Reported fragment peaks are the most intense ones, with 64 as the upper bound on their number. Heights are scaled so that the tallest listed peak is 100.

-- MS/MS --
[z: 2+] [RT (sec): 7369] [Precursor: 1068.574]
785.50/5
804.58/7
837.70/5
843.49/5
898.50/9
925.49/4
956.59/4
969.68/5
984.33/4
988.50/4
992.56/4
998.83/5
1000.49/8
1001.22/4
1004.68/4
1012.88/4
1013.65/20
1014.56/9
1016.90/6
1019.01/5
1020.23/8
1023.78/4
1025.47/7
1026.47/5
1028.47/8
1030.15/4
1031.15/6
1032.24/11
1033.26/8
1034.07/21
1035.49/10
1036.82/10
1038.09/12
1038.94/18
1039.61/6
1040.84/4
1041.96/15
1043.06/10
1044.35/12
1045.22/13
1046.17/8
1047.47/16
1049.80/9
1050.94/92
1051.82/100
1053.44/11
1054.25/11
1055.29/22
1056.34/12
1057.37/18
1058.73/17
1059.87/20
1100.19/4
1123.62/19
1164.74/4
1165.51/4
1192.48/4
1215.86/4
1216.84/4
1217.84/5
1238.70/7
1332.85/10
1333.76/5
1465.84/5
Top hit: (tmt)-AWALNLN(deam)GFDVEEAK(tmt)
Assignment confidence: 0.40
Matched peaks: 785.50 [b5], 804.58 [y5], 898.50 [b6], 1013.65 [b7], 1014.56 [b7 isotope], 1059.87 [precursor-H2O++], 1123.62 [y8], 1217.84 [b9], 1238.70 [y9], 1332.85 [b10], 1465.84 [y11]

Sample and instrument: The analysed material came from Homo sapiens. Sample conditions: material: GFP-trap pulldown from cultured cells; treatment: GFP-trap pull-down; method: TMT 10plex, high-pH fractionated, SPS-MS3, Proteome Discoverer result file. The digestion used trypsin. The experiment used CID for fragmentation. The fragment scans are low resolution (about ±0.5 m/z).